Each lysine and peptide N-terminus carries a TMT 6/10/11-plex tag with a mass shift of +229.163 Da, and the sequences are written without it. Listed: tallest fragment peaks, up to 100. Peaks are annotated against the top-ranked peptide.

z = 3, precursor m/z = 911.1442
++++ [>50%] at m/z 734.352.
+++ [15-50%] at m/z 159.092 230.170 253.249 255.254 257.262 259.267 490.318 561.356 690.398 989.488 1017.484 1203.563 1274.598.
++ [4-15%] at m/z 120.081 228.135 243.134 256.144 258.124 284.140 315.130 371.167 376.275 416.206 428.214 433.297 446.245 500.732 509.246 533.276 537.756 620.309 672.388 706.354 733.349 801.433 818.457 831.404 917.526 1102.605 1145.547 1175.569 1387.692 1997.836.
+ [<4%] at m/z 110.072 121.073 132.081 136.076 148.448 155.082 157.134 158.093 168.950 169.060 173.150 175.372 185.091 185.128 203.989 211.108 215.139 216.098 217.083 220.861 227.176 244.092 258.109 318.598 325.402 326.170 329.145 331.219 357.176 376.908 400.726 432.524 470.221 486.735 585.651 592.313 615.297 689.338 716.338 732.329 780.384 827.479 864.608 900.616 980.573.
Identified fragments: 376.275 [y1], 433.297 [y2], 490.318 [y3], 561.356 [y4], 690.398 [y5], 818.457 [y6], 917.526 [y7], 1102.605 [y9], 331.219 [b1], 446.245 [b2], 533.276 [b3], 620.309 [b4], 734.352 [b5], 831.404 [b6], 1017.484 [b7], 1203.563 [b8], 1274.598 [b9], 1387.692 [b10], 672.388 [y5-H2O], 801.433 [y6-NH3], 400.726 [y6-H2O 2+], 716.338 [b5-H2O], 592.313 [a4], 706.354 [a5], 989.488 [a7], 1175.569 [a8], 157.134 [int AL-CO], 185.128 [int AL], 215.139 [int LE-CO], 216.098 [int EN-CO], 227.176 [int LL], 228.135 [int VQ], 243.134 [int LE], 244.092 [int EN], 256.144 [int PW-CO], 258.109 [int QE], 258.124 [int WA], 284.140 [int PW], 315.130 [int ENA], 329.145 [int QEA], 357.176 [int LEN], 428.214 [int LENA], 470.221 [int PWW], 159.092 [immonium W], 230.170 [cleaved tag]
Top hit: TDSSNPWWALLENAVQEAGGK (confidence 0.99)
PTMs: only the fixed ones
Monoisotopic mass: 2730.4019 Da
Explained intensity: 72%
Cleavages seen: 18 of 20
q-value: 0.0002
Neutral mass: 2730.411 Da
Order taken from the database: L11-E12, N13-A14

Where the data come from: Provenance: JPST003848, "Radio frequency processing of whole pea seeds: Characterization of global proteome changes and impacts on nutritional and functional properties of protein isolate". Source organism: Lathyrus oleraceus subsp. oleraceus. Conditions of this sample: material: seed protein isolate. The digestion used trypsin. The instrument used was Q Exactive.